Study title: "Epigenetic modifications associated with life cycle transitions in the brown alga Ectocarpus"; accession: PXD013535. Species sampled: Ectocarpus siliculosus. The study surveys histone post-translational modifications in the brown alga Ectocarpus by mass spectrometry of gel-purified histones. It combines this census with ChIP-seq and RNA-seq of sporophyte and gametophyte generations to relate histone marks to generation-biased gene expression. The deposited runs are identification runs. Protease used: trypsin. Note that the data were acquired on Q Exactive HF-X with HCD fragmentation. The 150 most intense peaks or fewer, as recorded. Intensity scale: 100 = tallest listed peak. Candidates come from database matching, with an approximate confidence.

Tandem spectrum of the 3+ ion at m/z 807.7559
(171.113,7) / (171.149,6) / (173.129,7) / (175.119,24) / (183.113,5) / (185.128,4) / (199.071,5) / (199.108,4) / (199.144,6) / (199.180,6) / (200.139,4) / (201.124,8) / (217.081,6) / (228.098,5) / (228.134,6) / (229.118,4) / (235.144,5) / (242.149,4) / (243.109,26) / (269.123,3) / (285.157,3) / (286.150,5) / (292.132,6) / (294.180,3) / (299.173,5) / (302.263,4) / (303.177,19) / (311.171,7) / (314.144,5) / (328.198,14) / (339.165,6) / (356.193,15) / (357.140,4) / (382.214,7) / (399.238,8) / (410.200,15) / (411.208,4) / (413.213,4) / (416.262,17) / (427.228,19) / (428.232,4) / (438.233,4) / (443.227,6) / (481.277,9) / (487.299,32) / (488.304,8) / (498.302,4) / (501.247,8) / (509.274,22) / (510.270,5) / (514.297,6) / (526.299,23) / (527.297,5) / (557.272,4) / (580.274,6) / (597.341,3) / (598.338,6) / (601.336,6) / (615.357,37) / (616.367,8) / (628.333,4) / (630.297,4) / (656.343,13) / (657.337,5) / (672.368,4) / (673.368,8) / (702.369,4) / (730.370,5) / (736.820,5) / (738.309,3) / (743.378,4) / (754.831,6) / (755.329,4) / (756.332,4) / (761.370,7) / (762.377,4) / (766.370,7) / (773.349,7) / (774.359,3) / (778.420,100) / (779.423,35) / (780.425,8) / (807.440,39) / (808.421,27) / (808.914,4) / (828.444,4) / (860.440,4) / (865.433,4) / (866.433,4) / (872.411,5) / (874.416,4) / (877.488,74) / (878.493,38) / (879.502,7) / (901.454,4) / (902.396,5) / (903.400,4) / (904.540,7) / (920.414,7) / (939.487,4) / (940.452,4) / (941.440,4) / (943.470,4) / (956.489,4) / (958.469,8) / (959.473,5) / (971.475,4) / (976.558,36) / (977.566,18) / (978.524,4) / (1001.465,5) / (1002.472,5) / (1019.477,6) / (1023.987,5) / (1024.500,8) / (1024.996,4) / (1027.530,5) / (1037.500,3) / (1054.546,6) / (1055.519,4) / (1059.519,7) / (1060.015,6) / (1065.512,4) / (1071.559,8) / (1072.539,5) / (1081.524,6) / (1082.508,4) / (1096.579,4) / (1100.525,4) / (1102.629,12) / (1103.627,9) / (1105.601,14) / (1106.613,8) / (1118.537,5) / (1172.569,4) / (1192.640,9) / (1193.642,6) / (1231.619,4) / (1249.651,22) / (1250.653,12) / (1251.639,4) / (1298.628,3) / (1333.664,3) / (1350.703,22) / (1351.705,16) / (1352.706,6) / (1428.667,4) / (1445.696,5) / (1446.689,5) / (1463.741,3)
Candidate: AGNIAVFGGNGLTGSEVVYQALQR
Reliability: almost certain, 99%
Alternatives: -
Molecular formula: C106H169N31O34 | Theoretical neutral mass: 2420.2448 Da | Share of listed intensity explained: 64% | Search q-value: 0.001 | Protein's organism: Ectocarpus siliculosus
Matched peaks: 171.113 AV internal, 171.149 VV-CO internal, 175.119 y1, 185.128 IA internal, 199.071 SE-H2O internal, 199.144 VV internal, 200.139 NI-CO internal, 201.124 EV-CO internal, 217.081 SE internal, 228.134 NI internal, 229.118 EV internal, 242.149 LQ internal, 243.109 b3, 285.157 GNI internal, 286.150 y2-NH3, 292.132 YQ internal, 299.173 NIA internal, 303.177 y2, 328.198 a4, 339.165 b4-NH3, 356.193 b4, 399.238 y3-NH3, 410.200 b5-NH3, 416.262 y3, 427.228 b5, 428.232 b5 iso1, 487.299 y4, 488.304 y4 iso1, 498.302 a6, 509.274 b6-NH3, 526.299 b6, 527.297 b6 iso1, 615.357 y5, 656.343 b7-NH3, 673.368 b7, 778.420 y6, 779.423 y6 iso1, 780.425 y6 iso2, 877.488 y7, 878.493 y7 iso1, 879.502 y7 iso2, 901.454 b10, 939.487 y18-H2O++, 941.440 b11-NH3, 958.469 b11, 959.473 b11 iso1, 976.558 y8, 977.566 y8 iso1, 1071.559 b12, 1105.601 y9, 1106.613 y9 iso1, 1192.640 y10, 1193.642 y10 iso1, 1249.651 y11, 1250.653 y11 iso1, 1333.664 y12-NH3, 1350.703 y12, 1351.705 y12 iso1, 1352.706 y12 iso2, 1428.667 b16-NH3, 1445.696 b16, 1446.689 b16 iso1